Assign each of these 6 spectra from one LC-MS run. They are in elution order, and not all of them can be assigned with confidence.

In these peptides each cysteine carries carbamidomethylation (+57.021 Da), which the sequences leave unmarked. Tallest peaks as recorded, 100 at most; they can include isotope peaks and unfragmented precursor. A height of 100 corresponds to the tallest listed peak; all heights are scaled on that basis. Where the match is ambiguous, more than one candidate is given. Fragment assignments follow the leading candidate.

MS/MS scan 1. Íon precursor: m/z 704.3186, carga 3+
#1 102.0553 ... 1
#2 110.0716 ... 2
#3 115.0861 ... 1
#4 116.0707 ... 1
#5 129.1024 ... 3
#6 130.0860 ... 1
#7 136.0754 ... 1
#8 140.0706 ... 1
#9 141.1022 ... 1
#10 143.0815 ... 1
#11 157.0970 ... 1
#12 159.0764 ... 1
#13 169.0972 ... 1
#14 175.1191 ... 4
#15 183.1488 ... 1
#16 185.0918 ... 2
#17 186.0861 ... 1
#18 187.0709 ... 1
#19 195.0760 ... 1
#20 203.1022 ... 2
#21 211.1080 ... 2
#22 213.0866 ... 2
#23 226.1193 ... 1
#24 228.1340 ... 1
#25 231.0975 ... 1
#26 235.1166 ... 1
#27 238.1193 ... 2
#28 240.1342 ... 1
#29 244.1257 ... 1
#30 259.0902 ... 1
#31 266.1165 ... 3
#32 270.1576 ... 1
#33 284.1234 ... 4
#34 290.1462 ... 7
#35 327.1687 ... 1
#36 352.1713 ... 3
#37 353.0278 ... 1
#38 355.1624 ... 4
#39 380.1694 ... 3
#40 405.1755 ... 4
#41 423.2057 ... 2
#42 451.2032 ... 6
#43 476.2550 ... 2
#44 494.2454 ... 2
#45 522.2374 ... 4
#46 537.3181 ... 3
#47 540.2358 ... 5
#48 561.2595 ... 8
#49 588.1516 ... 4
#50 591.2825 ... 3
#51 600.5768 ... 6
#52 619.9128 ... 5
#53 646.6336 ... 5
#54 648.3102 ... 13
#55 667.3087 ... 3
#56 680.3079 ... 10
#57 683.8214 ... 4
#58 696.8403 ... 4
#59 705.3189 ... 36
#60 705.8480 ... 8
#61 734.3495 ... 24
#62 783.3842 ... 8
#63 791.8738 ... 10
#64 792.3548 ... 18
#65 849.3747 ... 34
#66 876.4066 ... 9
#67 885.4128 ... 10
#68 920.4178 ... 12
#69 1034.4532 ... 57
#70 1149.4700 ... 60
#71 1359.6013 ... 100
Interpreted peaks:
y1	175.12
y2	290.15
y3	405.18
y5	561.26
y8	792.35
y10	920.42
y12	1034.45
y13	1149.47
y15	1359.60
y15²⁺	680.31
b2	231.10
b9	849.37
b2-H2O	213.09
b3-H2O	284.12
b4-H2O	355.16
b6-H2O	540.24
a1	102.06
a2	203.10
int. AA-CO	115.09
int. GV-CO	129.10
int. AA	143.08
int. GV	157.10
int. AN	186.09
int. NAGH	380.17
immonium H	110.07
Matches:
* ETAANAGHPIN[Deamidated]GGAGSGSGVDDR (confidence 90%)
Calculated mass: 2109.9312 Da | Bonds covered: 11 of 22 | Measured neutral mass: 2109.934 Da | Residues the ladder does not order: E1-T2, A3-H8, A14-G15, S16-S18, G19-V20

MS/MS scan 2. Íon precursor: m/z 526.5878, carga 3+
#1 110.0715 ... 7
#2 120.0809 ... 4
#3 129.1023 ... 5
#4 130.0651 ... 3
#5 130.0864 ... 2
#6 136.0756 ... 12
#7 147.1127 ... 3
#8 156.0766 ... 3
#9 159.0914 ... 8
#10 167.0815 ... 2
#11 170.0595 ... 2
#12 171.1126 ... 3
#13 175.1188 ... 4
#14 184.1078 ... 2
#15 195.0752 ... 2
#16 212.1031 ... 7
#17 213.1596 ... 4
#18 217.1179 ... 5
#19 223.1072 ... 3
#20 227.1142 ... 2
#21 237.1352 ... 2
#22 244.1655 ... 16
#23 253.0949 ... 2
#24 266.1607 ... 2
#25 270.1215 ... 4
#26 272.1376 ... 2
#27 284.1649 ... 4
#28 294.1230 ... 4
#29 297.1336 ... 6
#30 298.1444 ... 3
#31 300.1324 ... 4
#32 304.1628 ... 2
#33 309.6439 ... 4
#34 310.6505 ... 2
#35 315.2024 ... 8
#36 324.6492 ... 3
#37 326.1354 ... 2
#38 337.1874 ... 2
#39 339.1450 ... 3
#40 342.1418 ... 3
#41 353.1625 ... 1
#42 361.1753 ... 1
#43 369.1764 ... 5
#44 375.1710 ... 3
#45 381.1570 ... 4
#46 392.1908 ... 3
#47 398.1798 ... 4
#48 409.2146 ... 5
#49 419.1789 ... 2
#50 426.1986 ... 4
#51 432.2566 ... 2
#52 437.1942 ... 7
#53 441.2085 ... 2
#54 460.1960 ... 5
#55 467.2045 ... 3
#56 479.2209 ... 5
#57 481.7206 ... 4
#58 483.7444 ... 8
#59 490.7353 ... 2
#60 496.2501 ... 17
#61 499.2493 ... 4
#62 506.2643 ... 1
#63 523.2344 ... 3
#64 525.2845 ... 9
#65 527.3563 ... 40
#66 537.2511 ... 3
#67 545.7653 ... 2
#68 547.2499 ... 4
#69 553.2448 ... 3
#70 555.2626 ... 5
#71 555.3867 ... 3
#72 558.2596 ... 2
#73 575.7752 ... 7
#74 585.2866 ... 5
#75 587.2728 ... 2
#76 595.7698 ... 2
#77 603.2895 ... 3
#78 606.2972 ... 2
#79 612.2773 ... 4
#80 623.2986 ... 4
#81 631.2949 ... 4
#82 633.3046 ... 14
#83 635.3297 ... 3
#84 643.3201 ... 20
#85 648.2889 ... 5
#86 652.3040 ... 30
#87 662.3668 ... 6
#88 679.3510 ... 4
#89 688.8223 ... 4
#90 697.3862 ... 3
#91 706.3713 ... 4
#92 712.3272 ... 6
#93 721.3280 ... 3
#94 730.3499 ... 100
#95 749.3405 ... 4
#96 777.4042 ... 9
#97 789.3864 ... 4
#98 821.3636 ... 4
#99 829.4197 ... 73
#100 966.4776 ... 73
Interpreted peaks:
y1	175.12
y3	409.21
y4	496.25
y5	643.32
y6	730.35
y7	829.42
y8	966.48
y8²⁺	483.74
y10²⁺	633.30
b5	612.28
b6	749.34
b6²⁺	375.17
y4-NH3	479.22
y9-H2O²⁺	575.78
b4-H2O	392.19
a2	171.11
int. PN-CO	184.11
int. PN	212.10
int. HV	237.14
int. PW[Oxidation]-CO	272.14
int. PW[Oxidation]	300.13
int. PW[Oxidation]H	437.19
int. PNPW[Oxidation]H	648.29
immonium H	110.07
immonium F	120.08
immonium Y	136.08
immonium W	159.09
Matches:
* TPNPW[Oxidation]HVSFSYAR (confidence 55%)
* TPNP[Oxidation]WHVSFSYAR (confidence 20%)
Positional isomers that this scan does not fully resolve.
Measured neutral mass: 1576.742 Da

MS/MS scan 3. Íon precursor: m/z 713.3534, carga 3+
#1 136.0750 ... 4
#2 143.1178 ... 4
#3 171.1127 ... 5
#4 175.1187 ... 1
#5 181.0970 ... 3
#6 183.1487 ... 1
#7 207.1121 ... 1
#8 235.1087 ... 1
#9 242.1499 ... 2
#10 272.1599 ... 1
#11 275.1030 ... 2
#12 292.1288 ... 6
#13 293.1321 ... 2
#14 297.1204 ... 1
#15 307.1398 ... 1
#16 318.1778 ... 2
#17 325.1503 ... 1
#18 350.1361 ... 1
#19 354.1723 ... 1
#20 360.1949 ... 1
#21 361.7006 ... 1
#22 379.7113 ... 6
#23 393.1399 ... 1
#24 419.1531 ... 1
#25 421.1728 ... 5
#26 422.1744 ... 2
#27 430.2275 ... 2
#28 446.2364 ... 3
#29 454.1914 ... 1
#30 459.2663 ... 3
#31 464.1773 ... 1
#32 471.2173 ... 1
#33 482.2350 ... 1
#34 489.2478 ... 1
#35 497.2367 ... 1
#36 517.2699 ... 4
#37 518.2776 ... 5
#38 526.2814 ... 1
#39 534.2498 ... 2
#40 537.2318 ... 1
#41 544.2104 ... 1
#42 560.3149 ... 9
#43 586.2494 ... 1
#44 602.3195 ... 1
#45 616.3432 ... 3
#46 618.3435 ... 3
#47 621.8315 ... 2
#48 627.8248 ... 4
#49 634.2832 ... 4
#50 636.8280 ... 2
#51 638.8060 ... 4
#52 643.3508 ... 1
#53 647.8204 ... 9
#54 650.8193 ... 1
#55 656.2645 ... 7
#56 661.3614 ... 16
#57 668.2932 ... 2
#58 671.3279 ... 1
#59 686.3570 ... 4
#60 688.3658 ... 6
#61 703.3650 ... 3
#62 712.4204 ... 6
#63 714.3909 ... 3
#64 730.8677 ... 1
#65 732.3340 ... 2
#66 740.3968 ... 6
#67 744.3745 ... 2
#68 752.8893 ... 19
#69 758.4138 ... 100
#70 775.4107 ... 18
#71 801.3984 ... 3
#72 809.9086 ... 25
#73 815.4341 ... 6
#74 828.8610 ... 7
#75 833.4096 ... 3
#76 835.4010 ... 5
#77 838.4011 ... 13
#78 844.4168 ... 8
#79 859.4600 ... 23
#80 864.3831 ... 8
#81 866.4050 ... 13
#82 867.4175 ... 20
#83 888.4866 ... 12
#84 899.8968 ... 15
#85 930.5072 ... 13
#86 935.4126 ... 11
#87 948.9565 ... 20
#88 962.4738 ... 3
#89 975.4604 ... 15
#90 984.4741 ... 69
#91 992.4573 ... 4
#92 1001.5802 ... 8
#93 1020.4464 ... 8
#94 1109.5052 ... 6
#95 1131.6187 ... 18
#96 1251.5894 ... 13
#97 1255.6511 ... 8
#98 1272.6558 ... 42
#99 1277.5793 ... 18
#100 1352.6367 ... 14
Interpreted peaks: nothing assigned
Matches: none found
Measured neutral mass: 2137.038 Da

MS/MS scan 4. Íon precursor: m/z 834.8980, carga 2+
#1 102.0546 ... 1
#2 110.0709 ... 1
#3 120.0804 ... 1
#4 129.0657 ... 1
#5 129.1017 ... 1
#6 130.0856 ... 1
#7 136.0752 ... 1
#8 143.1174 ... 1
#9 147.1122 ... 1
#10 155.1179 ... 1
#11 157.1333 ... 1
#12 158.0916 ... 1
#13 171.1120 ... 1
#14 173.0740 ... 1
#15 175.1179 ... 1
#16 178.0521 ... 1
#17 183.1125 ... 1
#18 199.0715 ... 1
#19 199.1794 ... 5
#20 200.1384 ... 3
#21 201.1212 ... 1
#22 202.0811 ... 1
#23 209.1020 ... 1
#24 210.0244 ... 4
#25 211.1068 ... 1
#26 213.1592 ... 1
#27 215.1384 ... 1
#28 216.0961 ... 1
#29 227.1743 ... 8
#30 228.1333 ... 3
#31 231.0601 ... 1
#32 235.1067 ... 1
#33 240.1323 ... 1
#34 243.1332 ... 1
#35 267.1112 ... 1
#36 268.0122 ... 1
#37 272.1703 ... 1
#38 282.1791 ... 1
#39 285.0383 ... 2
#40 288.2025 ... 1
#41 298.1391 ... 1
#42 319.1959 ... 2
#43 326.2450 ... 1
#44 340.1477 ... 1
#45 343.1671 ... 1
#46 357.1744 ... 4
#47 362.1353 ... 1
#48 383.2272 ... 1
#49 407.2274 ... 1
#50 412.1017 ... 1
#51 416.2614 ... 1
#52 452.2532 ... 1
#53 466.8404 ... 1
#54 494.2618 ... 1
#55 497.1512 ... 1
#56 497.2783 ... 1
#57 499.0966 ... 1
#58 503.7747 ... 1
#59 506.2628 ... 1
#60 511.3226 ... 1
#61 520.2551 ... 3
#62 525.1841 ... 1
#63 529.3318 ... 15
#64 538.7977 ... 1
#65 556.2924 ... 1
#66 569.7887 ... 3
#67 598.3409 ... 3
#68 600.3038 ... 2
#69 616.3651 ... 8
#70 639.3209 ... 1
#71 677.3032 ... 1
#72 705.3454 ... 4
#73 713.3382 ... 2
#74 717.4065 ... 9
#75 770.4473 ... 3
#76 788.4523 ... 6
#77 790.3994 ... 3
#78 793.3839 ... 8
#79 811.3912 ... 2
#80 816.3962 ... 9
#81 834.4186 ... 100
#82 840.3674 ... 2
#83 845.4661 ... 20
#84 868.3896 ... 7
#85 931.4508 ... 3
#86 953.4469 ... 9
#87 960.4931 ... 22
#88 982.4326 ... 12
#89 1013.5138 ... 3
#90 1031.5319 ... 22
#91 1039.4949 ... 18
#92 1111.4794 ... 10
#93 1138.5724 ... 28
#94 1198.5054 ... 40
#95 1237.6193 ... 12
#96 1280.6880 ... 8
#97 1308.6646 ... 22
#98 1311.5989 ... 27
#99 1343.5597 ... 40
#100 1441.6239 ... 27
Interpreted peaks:
y1	175.12
y2	288.20
y3	416.26
y5	705.35
y6	868.39
y7	982.43
y8	1111.48
y9	1198.51
y10	1311.60
b2	228.13
b3	357.17
y1-NH3	158.09
b2-NH3	211.11
b3-NH3	340.15
b4-H2O	452.25
a2	200.14
immonium E	102.05
immonium Y	136.08
Matches:
* NLELSENYCEQLR as its M+1 isotope (confidence 90%)
Calculated mass: 1666.7621 Da | Bonds covered: 10 of 12 | Measured neutral mass: 1667.781 Da (M+1 peak) | Residues the ladder does not order: N1-L2, C9-E10

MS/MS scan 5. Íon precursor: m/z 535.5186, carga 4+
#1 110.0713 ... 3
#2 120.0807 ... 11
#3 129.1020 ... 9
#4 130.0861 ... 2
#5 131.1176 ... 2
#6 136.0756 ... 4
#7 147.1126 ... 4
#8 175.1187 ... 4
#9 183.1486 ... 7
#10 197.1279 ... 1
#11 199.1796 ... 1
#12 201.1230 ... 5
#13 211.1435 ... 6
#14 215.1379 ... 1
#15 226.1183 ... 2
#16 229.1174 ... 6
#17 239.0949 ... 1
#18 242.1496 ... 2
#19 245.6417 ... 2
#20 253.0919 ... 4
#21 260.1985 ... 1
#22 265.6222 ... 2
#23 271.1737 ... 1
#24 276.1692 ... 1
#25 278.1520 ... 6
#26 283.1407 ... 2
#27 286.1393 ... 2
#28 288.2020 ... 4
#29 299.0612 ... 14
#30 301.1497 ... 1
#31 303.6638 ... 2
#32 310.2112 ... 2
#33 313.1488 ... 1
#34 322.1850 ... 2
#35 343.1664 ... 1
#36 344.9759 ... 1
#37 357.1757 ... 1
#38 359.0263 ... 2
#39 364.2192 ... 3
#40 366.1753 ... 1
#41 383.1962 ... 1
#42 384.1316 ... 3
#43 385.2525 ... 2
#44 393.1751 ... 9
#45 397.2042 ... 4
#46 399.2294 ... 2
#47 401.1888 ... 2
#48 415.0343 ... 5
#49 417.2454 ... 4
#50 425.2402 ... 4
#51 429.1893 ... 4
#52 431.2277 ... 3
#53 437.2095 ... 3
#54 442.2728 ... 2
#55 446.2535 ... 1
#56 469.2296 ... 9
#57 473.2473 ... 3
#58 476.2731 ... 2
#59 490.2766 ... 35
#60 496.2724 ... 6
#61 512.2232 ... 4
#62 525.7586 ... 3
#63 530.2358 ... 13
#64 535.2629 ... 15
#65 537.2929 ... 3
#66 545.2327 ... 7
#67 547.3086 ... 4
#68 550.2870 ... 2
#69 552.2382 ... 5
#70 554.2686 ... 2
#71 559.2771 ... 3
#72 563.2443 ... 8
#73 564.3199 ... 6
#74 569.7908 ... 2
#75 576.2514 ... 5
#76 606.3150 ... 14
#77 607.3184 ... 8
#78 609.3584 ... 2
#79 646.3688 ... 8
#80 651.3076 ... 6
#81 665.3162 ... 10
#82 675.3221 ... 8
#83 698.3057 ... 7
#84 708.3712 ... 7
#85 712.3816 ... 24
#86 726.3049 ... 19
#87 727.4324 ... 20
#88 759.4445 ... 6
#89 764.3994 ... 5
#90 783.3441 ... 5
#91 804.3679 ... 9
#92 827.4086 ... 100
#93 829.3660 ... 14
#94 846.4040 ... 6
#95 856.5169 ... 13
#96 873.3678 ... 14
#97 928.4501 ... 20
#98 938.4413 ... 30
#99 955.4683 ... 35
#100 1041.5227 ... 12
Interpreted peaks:
y1	147.11
y2	278.15
y3	393.18
y4	530.24
y4²⁺	265.62
y7	829.37
y8	928.45
y9	1041.52
y10²⁺	569.79
b5	563.24
b6	726.30
b7	873.37
b10²⁺	606.32
y1-H2O	129.10
y1-NH3	130.09
y4-H2O	512.22
b5-H2O	545.23
a6	698.31
int. VDA	286.14
int. GDK	301.15
int. PLV	310.21
int. AIH	322.19
int. IHN[Deamidated]	366.18
int. HN[Deamidated]M	384.13
int. PLVD	425.24
int. DAIH	437.21
int. PLVDA	496.27
int. PLVDAI	609.36
immonium H	110.07
immonium F	120.08
immonium Y	136.08
Matches:
* FGDKDYFKPLVDAIHN[Deamidated]MK (confidence 98%)
Calculated mass: 2138.0507 Da | Bonds covered: 11 of 17 | Measured neutral mass: 2138.045 Da | Residues the ladder does not order: F1-D5, D12-I14

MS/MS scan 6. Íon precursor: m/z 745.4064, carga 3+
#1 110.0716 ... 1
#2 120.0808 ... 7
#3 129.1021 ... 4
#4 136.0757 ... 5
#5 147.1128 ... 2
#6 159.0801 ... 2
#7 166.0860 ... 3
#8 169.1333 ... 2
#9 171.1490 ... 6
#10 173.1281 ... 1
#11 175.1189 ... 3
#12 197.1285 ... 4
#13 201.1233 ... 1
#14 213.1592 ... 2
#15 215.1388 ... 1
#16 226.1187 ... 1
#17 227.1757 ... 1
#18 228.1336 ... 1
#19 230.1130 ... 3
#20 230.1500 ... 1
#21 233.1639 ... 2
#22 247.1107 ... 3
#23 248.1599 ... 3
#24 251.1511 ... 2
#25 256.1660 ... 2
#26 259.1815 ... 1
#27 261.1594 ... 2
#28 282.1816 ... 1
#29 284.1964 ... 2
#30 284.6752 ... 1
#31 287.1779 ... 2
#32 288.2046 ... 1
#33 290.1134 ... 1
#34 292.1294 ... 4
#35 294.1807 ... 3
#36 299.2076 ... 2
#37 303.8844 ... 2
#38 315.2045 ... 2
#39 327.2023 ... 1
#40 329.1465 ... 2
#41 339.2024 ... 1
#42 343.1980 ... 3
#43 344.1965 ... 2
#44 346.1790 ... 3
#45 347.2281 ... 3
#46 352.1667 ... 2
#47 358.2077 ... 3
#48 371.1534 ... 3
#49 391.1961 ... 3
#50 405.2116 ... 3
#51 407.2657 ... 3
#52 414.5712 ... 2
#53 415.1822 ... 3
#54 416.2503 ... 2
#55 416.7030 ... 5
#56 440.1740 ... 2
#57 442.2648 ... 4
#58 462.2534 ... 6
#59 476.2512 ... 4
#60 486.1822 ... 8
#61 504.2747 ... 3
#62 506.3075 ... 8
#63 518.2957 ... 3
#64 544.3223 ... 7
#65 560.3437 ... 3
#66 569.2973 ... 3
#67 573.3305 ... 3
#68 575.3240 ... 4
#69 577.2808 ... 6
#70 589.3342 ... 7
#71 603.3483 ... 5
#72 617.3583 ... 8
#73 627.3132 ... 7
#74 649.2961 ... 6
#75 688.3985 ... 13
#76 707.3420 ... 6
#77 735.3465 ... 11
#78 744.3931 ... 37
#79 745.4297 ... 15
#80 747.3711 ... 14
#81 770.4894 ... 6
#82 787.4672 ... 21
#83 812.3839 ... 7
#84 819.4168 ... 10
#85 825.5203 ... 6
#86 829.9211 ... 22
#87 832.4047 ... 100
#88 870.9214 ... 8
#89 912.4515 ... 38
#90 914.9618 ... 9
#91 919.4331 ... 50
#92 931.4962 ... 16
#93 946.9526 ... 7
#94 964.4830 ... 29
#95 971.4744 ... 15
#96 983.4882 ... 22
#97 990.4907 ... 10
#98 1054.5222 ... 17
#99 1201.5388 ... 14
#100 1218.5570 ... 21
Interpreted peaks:
y1	147.11
y2	294.18
y3	407.27
y4	544.32
y6	770.49
y14²⁺	829.92
b2	230.15
b3	327.20
b5	573.33
b5²⁺	287.18
y1-H2O	129.10
b9-NH3	912.45
a3	299.21
immonium H	110.07
immonium F	120.08
Matches:
* KTPVFPGDSEFQQLLHIFK as its M+3 isotope (confidence 50%)
Measured neutral mass: 2233.197 Da (M+3 peak)

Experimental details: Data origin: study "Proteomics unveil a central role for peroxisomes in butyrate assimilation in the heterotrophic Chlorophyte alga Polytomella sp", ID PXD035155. Sample species: Polytomella sp. SAG 198.80. The sample: strain: SAG 198.80; material: cells; medium: HBP medium with butyrate (1 gC/L); time: exponential growth phase. The digest was prepared with trypsin. Acquisition instrument: Q Exactive HF.